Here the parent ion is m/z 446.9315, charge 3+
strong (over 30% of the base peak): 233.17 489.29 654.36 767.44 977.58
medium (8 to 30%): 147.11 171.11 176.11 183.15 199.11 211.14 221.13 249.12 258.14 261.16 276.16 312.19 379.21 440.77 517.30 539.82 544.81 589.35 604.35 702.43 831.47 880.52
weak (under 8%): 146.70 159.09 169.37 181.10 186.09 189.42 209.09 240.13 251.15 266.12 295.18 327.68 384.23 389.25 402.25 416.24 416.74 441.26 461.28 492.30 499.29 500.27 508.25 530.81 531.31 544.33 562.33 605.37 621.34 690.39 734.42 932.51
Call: IFTPLLHQIEK (confidence 0.99)
Modifications: none | Chemical formula: C64H103N15O16 | Calculated monoisotopic mass: 1337.7707 Da | Mass error: +1.5 ppm | Explained intensity: 84% | Backbone bonds with an ion: 9 of 10 | Taxon: Ramazzottius varieornatus | Observed mass: 1337.773 Da | Order not fixed by the main ion series: I1-F2
Peak identities:
| m/z | ion |
|---|---|
| 147.11 | y1 |
| 276.16 | y2 |
| 389.25 | y3 |
| 517.30 | y4 |
| 654.36 | y5 |
| 327.68 | y5++ |
| 767.44 | y6 |
| 384.23 | y6++ |
| 880.52 | y7 |
| 440.77 | y7++ |
| 977.58 | y8 |
| 489.29 | y8++ |
| 539.82 | y9++ |
| 261.16 | b2 |
| 258.14 | y2-H2O |
| 499.29 | y4-H2O |
| 500.27 | y4-NH3 |
| 530.81 | y9-H2O++ |
| 531.31 | y9-NH3++ |
| 604.35 | y10-H2O++ |
| 233.17 | a2 |
| 441.26 | prec-NH3+++ |
| 171.11 | internal-TP-CO |
| 181.10 | internal-TP-H2O |
| 183.15 | internal-PL-CO |
| 199.11 | internal-TP |
| 211.14 | internal-PL |
| 221.13 | internal-FT-CO |
| 249.12 | internal-FT |
| 266.12 | internal-HQ |
| 312.19 | internal-TPL |
| 379.21 | internal-LHQ |
| 461.28 | internal-PLLH |
| 492.30 | internal-LLHQ |
| 589.35 | internal-PLLHQ |
| 702.43 | internal-PLLHQI |

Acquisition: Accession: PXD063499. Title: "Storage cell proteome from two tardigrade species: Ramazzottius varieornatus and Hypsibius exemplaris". The study's record names Ramazzottius varieornatus and Hypsibius exemplaris. Conditions of this sample: material: storage cells; treatment: starved 48 h. Peptides were produced with trypsin as the protease. Tandem mass spectra were obtained on Orbitrap Exploris 480 by means of HCD fragmentation.